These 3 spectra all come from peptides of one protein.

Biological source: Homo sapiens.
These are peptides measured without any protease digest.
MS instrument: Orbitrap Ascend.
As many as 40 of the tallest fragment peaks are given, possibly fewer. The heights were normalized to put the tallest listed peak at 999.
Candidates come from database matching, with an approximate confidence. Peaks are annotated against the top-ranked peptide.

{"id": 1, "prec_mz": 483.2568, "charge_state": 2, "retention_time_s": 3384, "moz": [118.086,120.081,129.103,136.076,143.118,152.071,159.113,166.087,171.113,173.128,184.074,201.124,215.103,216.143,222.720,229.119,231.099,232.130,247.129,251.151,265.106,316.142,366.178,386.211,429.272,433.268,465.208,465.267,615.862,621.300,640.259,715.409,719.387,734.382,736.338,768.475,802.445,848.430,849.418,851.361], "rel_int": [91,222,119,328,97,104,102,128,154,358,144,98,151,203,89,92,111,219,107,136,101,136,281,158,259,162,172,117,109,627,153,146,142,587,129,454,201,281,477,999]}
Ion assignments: 118.086 (y1 +V), 232.130 (y2 +N), 251.151 (b2 +IH), 366.178 (b3 +D), 621.300 (b6 +PTG), 734.382 (b7 +L), 848.430 (b8 +N), 215.103 (y2-NH3)
Candidate sequences:
1) IHDPTGLNV	confident, 99%

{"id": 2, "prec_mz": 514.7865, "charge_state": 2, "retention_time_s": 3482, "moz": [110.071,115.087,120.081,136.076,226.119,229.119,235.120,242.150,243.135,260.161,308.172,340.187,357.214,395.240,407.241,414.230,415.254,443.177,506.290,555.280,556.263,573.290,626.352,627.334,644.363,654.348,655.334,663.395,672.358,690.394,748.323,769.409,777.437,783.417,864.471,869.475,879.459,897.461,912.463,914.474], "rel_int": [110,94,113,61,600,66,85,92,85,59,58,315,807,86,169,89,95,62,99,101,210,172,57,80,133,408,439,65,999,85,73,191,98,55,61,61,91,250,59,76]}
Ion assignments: 260.161 (y2 +QI), 357.214 (y3 +P), 573.290 (b5), 672.358 (b6 +V), 769.409 (b7 +P), 897.461 (b8 +Q), 242.150 (y2-H2O), 243.135 (y2-NH3), 340.187 (y3-NH3), 443.177 (b4-NH3), 555.280 (b5-H2O), 556.263 (b5-NH3), 654.348 (b6-H2O), 655.334 (b6-NH3), 879.459 (b8-H2O), 644.363 (a6), 869.475 (a8), 226.119 (int. PQ), 308.172 (int. HGL), 407.241 (int. HGLV), 110.071 (Imm-H)
Candidate sequences:
1) QHHGLVPQI	confident, 99%

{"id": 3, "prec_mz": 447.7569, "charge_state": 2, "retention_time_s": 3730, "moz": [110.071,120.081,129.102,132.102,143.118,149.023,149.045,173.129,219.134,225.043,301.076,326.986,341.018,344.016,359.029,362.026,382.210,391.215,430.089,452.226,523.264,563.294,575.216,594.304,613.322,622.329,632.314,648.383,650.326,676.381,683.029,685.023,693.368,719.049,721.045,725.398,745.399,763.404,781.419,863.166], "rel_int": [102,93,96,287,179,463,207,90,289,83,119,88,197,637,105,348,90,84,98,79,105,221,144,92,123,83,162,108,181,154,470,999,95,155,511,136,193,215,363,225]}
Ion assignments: 132.102 (y1 +L), 219.134 (y2 +S), 613.322 (y6), 781.419 (y8 +PA), 391.215 (y8++), 563.294 (b6), 676.381 (b7 +L), 763.404 (b8 +S), 382.210 (b8++), 745.399 (b8-H2O), 648.383 (a7), 110.071 (Imm-H)
Candidate sequences:
1) LPAHSGLSL	fairly confident, 95%

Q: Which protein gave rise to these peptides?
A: Stabilin-1 (STAB1, Q9NY15).